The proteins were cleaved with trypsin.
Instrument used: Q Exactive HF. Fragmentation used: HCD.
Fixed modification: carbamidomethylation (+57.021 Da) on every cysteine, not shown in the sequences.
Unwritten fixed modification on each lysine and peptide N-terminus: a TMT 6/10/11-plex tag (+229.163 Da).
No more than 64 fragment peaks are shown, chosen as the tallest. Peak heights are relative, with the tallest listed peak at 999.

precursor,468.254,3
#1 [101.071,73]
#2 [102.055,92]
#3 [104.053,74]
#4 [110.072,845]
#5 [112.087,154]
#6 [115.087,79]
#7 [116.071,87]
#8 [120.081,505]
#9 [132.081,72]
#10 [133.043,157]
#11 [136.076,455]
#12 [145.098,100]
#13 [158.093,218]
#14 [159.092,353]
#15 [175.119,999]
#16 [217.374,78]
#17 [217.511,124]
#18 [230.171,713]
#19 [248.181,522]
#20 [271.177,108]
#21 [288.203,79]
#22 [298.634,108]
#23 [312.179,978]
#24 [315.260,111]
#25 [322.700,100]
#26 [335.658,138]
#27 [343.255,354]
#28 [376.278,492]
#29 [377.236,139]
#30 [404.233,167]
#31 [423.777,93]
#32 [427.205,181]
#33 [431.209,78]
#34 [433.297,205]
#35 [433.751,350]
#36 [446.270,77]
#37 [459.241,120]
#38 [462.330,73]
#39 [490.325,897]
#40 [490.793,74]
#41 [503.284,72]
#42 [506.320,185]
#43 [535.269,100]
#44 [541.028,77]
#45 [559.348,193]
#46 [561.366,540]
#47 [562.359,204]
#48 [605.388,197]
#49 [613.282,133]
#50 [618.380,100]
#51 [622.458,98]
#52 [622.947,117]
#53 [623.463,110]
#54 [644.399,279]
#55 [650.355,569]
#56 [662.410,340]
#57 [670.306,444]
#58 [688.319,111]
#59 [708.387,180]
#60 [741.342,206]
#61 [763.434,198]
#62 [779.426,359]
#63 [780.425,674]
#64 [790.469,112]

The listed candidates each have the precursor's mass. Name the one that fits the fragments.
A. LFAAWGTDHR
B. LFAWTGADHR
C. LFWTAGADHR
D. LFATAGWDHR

Option D. Per candidate, the matched b and y ions number 6 for A, 6 for B, 5 for C and 12 for D.

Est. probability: 0.99
Labelled peaks:
110.072,imm H
112.087,imm R-NH3
120.081,imm F
158.093,y1-NH3
159.092,imm W
175.119,y1
230.171,whole tag
298.634,y4-NH3++
312.179,y2
315.260,a1
335.658,y5++
343.255,b1
427.205,y3
462.330,a2
490.325,b2
561.366,b3
613.282,y4
644.399,b4-H2O
662.410,b4
670.306,y5
741.342,y6
790.469,b6